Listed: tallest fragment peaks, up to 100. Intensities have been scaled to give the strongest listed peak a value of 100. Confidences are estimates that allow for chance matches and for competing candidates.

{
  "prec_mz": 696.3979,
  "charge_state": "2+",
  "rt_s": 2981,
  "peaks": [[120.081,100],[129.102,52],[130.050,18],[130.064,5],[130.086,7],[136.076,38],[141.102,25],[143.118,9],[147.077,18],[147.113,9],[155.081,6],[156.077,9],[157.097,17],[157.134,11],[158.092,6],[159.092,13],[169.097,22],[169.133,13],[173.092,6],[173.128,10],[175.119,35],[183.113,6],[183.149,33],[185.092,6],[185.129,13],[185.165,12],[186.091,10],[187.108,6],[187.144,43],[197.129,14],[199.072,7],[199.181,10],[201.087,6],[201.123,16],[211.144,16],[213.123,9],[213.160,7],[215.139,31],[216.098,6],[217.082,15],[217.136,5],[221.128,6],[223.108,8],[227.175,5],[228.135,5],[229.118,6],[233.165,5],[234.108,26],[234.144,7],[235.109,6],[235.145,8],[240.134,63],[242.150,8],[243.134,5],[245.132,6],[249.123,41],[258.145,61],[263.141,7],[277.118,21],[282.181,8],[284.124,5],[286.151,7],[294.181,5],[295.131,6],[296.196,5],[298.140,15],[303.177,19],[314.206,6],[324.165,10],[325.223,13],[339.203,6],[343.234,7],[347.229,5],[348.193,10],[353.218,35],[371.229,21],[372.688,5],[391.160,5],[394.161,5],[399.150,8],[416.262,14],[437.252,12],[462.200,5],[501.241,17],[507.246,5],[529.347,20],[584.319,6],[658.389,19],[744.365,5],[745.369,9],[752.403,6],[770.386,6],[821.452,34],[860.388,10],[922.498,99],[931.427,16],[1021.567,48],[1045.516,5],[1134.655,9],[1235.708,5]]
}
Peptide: GVTLVTYELLQR (prob. 0.99)
Molecular formula: C63H106N16O19
Mass error: -0.6 ppm
Intensity explained: 41%
Bonds covered: 10 of 11
From protein: Electrogenic aspartate/glutamate antiporter SLC25A12, mitochondrial (Slc25a12, Q8BH59)
Location: 592-603
Taxon: Mus musculus
Measured neutral mass: 1390.781 Da
Identified fragments: 129.102 is a2, 136.076 is imm Y, 157.097 is b2, 158.092 is y1-NH3, 175.119 is y1, 240.134 is b3-H2O, 258.145 is b3, 286.151 is y2-NH3, 296.196 is int VTL-H2O, 303.177 is y2, 314.206 is int VTL, 343.234 is a4, 353.218 is b4-H2O, 371.229 is b4, 394.161 is int TYE, 416.262 is y3, 507.246 is int TYEL, 529.347 is y4, 658.389 is y5, 821.452 is y6, 922.498 is y7, 1021.567 is y8, 1134.655 is y9, 1235.708 is y10

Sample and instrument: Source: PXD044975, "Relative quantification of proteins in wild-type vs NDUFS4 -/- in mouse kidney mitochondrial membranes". Organism: Mus musculus. Experimental condition: material: kidney mitochondrial membranes; genotype: Ndufs4 knockout (-/-); health: Leigh syndrome model; time: age 4-5 weeks. The digestion used trypsin. Acquired on Q Exactive HF with HCD.